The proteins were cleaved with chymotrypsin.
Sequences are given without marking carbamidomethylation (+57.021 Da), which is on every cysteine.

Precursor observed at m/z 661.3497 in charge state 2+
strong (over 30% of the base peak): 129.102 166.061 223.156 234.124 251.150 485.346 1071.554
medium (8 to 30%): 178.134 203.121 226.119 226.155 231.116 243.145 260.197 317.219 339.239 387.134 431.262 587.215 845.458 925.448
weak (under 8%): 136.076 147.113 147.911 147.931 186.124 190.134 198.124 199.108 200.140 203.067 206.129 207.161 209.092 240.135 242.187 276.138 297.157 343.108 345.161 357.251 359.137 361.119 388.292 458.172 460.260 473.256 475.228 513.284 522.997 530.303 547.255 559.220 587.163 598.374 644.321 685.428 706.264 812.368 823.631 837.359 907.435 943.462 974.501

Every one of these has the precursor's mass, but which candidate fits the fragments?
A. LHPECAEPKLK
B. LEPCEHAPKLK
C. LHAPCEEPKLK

A

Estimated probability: 0.99
Peak labels: y_1 at 147.11, y_2 at 260.20, y_3 at 388.29, y_4 at 485.35, y_6 at 685.43, y_7 at 845.46, y_8 at 974.50, y_9 at 1071.55, b_2 at 251.15, b_7 at 837.36, y_1-H2O at 129.10, y_2-H2O at 242.19, a_2 at 223.16, internal PKL at 339.24, internal ECA-H2O at 343.11, internal ECA at 361.12, internal PEC at 387.13, internal PECA at 458.17, internal PECAE at 587.22